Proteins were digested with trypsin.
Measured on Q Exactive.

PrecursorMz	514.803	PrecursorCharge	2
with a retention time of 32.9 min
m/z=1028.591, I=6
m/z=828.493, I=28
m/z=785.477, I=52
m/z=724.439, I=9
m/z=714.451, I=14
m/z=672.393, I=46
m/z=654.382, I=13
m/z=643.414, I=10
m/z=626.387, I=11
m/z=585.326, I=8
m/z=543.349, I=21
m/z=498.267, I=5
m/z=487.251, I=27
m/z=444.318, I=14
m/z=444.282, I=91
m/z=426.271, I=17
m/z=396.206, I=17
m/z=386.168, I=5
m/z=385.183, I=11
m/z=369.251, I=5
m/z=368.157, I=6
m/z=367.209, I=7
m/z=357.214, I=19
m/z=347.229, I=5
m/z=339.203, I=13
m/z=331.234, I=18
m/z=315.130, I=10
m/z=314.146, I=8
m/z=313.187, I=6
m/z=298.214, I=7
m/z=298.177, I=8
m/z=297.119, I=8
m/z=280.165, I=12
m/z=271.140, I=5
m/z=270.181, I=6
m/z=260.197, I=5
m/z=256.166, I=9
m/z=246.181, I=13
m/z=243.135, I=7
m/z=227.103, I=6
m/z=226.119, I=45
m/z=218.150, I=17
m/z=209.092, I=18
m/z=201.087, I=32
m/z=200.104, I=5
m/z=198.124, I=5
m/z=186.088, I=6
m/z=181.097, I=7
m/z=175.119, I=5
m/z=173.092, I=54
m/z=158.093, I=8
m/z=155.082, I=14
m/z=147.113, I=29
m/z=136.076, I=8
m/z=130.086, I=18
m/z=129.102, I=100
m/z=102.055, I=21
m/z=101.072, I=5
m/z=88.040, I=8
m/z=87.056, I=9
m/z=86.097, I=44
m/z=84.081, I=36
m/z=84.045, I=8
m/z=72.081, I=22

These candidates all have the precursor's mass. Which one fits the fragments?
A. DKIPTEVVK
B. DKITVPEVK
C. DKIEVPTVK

C, i.e. DKIEVPTVK.

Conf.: high, 99%
Assigned peaks:
imm(V) 72.08
imm(E-H2O) 84.05
imm(K-NH3) 84.08
imm(L/I) 86.10
a1 88.04
imm(E) 102.06
y1-H2O 129.10
y1-NH3 130.09
y1 147.11
b2-H2O 226.12
b2-NH3 227.10
internal IE 243.14
y2 246.18
internal VPT-H2O 280.17
internal VPT 298.18
b3-H2O 339.20
y3 347.23
b3 357.21
y4-H2O 426.27
y4 444.28
y5 543.35
b5 585.33
y6-H2O 654.38
y6 672.39
y7 785.48
Probable second peptide in the scan: AENAQALLAK [z=2] - b2 201.09, y2 218.15, b3 315.13, y3 331.23, b4 386.17, y4 444.32, y6 643.41, y7 714.45, y8 828.49